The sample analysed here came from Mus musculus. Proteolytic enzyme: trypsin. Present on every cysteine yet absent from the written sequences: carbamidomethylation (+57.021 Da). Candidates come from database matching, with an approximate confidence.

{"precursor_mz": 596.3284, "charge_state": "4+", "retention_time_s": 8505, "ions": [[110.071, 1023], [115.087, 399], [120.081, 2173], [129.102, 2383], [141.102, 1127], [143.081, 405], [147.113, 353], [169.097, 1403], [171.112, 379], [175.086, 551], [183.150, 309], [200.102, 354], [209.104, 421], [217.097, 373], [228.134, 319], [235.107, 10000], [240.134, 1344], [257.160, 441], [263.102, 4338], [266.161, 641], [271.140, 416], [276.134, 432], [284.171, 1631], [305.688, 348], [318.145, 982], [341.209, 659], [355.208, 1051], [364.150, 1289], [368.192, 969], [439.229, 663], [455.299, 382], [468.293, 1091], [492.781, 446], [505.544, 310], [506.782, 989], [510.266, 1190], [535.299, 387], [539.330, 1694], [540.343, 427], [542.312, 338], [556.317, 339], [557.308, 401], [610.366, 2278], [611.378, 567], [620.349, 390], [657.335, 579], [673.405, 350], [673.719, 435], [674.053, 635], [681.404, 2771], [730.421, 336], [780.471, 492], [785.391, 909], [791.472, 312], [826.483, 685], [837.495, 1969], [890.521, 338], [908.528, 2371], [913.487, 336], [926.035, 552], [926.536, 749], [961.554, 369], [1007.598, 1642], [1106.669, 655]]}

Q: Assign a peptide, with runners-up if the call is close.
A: DFTPAAQAAFQKVVAGVAAALAHK
Match probability: 0.99

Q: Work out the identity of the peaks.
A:
  110.071 immonium H
  115.087 int AA-28
  120.081 immonium F
  129.102 y1-18
  141.102 int PA-28
  143.081 int AA
  147.113 y1
  169.097 int PA
  171.112 int VA
  200.102 int AQ
  209.104 int AH
  228.134 int VAG
  235.107 a2
  240.134 int PAA
  257.160 int QK
  263.102 b2
  266.161 y2-18
  271.140 int AAQ
  276.134 int FQ
  284.171 y2
  305.688 y6^2
  341.209 y7^2
  355.208 y3
  364.150 b3
  368.192 int PAAQ
  439.229 int PAAQA
  455.299 int QKVV
  468.293 y4
  505.544 y21^4
  510.266 int PAAQAA
  539.330 y5
  610.366 y6
  673.405 y14-17^2
  673.719 y21^3
  674.053 y21^3 M+1
  681.404 y7
  780.471 y8
  826.483 y17^2
  837.495 y9
  890.521 y18^2
  908.528 y10
  913.487 b19-18^2
  926.035 y19^2
  926.536 y19^2 M+1
  961.554 y20^2
  1007.598 y11
  1106.669 y12